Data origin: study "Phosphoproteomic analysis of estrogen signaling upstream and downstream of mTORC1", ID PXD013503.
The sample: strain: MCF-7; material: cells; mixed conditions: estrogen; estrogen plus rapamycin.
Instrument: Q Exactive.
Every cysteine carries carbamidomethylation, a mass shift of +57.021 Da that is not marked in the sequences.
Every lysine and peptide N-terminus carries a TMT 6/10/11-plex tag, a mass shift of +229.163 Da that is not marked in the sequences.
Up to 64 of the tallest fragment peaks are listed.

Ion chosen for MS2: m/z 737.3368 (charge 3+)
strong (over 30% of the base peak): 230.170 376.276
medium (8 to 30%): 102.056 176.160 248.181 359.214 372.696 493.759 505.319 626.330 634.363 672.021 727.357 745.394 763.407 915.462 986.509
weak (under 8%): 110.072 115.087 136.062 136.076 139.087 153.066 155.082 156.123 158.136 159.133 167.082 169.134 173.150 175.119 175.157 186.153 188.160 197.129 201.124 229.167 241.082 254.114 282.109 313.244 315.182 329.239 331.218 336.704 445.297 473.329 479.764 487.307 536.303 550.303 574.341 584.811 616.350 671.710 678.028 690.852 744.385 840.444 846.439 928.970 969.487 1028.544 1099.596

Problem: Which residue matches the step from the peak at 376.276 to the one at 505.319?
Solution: The difference is 129.043, which corresponds to glutamate (E), residue mass 129.043.

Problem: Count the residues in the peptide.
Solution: Residues: 13.

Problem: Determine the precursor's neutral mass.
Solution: Evaluating 3 × (m/z − 1.00728) gives 2208.989 Da.

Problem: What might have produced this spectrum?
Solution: ENRDIEIS[Phospho]T[Phospho]EEEK
Est. probability: 0.99
Other possibilities: nothing close

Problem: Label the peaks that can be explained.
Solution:
tag ion	230.170
y1	376.276
y2	505.319
b4++	372.696
b6++	493.759
y3	634.363
y4	763.407
b1	359.214
b4-NH3	727.357
y4-H2O	745.394
Imm-E	102.056
b6	986.509
b6-NH3	969.487
b8-H3PO4++	584.811
y2-H2O	487.307
y3-H2O	616.350
y5-H3PO4	846.439
b7++	550.303
a1	331.218
b4	744.385
b5-NH3	840.444
b7	1099.596
b3++	315.182

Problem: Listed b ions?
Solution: b1, b3, b4, b6 and b7.

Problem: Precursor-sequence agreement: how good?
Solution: The m/z calculates to 737.3392, so the error is -3.3 ppm.

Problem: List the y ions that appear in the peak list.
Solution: y1, y2, y3 and y4.

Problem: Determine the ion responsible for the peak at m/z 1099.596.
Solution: That peak, m/z 1099.596, is b7: the first 7 residues (ENRDIEI), charge 1+.